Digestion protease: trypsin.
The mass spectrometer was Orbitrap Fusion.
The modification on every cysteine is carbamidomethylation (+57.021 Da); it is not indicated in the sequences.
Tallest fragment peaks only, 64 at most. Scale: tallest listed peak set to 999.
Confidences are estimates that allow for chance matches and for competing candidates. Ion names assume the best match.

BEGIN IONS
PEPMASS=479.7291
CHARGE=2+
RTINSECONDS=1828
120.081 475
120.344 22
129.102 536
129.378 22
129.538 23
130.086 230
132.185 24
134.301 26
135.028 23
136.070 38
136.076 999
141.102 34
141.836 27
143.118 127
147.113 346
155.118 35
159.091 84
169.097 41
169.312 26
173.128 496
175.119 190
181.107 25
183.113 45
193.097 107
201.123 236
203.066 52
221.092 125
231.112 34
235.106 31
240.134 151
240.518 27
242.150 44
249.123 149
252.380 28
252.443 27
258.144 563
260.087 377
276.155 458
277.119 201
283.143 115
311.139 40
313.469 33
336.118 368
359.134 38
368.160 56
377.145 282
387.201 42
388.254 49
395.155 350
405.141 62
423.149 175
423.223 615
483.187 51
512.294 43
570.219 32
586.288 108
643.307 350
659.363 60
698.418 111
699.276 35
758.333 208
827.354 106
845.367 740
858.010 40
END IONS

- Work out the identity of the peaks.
  147.113  y(1) +K
276.155  y(2) +E
423.223  y(3) +F
586.288  y(4) +Y
643.307  y(5) +G
758.333  y(6) +D
845.367  y(7) +S
201.123  b(2) +IS
129.102  y(1)-18
130.086  y(1)-17
258.144  y(2)-18
827.354  y(7)-18
183.113  b(2)-18
173.128  a(2)
193.097  int(GY-28)
203.066  int(SD)
221.092  int(GY)
249.123  int(FE-28)
260.087  int(SDG)
277.119  int(FE)
283.143  int(YF-28)
311.139  int(YF)
336.118  int(DGY)
368.160  int(GYF)
423.149  int(SDGY)
483.187  int(DGYF)
120.081  imm(F)
136.076  imm(Y)

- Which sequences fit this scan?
  ISDGYFEK
Confidence: 0.99